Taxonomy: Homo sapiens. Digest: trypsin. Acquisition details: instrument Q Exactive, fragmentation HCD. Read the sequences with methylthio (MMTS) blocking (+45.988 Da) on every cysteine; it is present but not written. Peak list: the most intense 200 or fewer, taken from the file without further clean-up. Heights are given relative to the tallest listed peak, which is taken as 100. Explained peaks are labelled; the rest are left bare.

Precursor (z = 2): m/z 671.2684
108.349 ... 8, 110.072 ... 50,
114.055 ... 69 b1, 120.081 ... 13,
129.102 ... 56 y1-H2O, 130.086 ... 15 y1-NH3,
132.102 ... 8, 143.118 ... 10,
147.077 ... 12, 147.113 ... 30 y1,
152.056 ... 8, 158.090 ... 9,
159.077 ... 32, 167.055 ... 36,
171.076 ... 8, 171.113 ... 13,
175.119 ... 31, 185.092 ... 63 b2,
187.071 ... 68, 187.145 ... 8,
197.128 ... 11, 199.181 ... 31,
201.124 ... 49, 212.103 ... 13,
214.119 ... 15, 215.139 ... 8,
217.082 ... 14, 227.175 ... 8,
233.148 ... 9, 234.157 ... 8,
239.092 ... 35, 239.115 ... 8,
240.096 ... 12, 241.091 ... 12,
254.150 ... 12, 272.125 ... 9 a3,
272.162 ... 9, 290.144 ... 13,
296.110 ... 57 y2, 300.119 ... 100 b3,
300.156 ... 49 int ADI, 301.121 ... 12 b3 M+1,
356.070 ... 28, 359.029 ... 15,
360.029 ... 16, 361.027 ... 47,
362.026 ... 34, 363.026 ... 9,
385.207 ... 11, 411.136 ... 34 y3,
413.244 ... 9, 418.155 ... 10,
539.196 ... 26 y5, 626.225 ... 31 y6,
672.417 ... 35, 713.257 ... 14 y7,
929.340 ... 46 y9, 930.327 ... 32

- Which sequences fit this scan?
  (ac)-AADISESSGADCK
Confidence: 0.99

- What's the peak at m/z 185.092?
  m/z 185.092 is assigned as b2, that is, the first 2 residues (AA), charge 1+.

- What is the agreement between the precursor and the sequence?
  The error is -0.1 ppm, given a calculated m/z of 671.2685.